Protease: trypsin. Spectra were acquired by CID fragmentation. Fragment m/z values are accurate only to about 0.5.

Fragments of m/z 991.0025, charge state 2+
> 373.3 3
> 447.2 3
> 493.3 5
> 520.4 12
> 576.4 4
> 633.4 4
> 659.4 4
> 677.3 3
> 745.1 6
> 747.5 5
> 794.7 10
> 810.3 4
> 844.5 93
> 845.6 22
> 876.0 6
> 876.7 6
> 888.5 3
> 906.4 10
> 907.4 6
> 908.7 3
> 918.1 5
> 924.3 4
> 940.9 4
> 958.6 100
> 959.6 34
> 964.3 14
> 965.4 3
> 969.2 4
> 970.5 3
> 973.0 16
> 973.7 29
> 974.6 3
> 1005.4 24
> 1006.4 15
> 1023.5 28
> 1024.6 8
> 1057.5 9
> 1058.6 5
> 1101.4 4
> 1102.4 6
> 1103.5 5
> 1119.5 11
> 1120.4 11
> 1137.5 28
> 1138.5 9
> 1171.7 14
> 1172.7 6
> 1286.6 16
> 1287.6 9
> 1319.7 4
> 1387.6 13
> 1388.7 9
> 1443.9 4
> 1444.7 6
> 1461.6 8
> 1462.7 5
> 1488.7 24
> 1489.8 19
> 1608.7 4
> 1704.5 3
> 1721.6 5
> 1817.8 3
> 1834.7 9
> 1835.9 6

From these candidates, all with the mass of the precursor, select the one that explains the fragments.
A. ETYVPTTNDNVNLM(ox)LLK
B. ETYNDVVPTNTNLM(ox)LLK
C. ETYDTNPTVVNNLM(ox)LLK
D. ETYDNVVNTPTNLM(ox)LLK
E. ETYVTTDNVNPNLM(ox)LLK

E. The b and y ion matches total 14 for A, 11 for B, 11 for C, 10 for D and 23 for E.

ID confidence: 99%
Fragment assignments: 373.3 y_3, 493.3 b_4, 520.4 y_4, 576.4 b_5-H2O, 633.4 y_5, 677.3 b_6-H2O, 745.1 y_13++, 747.5 y_6, 794.7 y_14++, 810.3 b_7, 844.5 y_7, 845.6 y_7 iso1, 876.0 y_15++, 906.4 b_8-H2O, 924.3 b_8, 958.6 y_8, 959.6 y_8 iso1, 1005.4 b_9-H2O, 1023.5 b_9, 1024.6 b_9 iso1, 1057.5 y_9, 1058.6 y_9 iso1, 1119.5 b_10-H2O, 1120.4 b_10-NH3, 1137.5 b_10, 1138.5 b_10 iso1, 1171.7 y_10, 1172.7 y_10 iso1, 1286.6 y_11, 1287.6 y_11 iso1, 1387.6 y_12, 1388.7 y_12 iso1, 1444.7 b_13-NH3, 1461.6 b_13, 1462.7 b_13 iso1, 1488.7 y_13, 1489.8 y_13 iso1, 1608.7 b_14, 1721.6 b_15, 1817.8 b_16-NH3, 1834.7 b_16